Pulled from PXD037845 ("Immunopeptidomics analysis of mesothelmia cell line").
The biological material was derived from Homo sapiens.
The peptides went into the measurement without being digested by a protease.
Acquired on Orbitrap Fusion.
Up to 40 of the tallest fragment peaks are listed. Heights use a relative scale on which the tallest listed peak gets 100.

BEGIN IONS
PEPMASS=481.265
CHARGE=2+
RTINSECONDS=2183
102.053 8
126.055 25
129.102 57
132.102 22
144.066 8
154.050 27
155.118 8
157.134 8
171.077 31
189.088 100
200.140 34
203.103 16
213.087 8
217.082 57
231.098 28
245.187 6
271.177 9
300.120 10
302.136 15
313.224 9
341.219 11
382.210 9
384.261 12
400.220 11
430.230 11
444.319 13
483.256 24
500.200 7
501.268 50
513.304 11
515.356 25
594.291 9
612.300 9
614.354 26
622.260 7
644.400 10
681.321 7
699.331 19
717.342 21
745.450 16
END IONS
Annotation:
- y1 +L, 132.102
- y2 +L, 245.187
- y4 +KA, 444.319
- y5 +A, 515.356
- y6 +E, 644.400
- y7 +T, 745.450
- b2 +SE, 217.082
- b7, 717.342
- b3-H2O, 300.120
- b5-H2O, 500.200
- b7-H2O, 699.331
- a2, 189.088
- int(AKA), 271.177
- int(TEA), 302.136
- int(KAL), 313.224
- int(AKAL), 384.261
- int(EAKA), 400.220
- int(TEAK), 430.230
Best candidate: SETEAKALL
Confidence in the match: 0.99
Chemical formula: C41H72N10O16
Calculated mass: 960.5128 Da
Matched intensity: 47%
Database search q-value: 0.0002
Protein match: Transcription factor E3 (TFE3, P19532)
Protein positions: 334-342
Organism: Homo sapiens
Order taken from the database: S1-E2, K6-A7